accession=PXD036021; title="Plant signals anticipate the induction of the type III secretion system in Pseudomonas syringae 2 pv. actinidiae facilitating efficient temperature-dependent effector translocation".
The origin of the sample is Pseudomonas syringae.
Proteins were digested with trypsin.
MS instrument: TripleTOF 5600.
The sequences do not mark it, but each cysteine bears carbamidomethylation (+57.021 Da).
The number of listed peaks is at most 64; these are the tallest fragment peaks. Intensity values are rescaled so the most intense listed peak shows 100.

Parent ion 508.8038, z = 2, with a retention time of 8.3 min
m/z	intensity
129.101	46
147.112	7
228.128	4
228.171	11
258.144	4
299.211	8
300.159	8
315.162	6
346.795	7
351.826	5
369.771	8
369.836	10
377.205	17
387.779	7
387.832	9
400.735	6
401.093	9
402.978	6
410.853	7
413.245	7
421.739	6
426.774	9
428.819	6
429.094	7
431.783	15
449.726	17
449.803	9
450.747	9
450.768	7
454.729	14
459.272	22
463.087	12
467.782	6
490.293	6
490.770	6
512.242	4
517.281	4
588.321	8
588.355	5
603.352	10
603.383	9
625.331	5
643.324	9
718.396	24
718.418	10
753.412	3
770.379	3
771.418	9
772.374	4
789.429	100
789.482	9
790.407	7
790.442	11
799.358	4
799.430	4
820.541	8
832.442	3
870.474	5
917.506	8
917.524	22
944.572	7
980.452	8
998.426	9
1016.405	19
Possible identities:
- VKADLLTEK, probability 0.65
- VKADILTEK, probability 0.35
I/L variants: identical fragment masses.
Explained peaks, assuming the first: 789.43 = y7, 718.40 = y6, 917.52 = y8, 459.27 = y8^2+, 377.21 = y3, 228.17 = b2, 450.75 = y8-17^2+, 603.38 = y5, 771.42 = y7-18, 299.21 = b3, 300.16 = internal-ADL, 147.11 = y1, 490.29 = y4, 258.14 = y2-18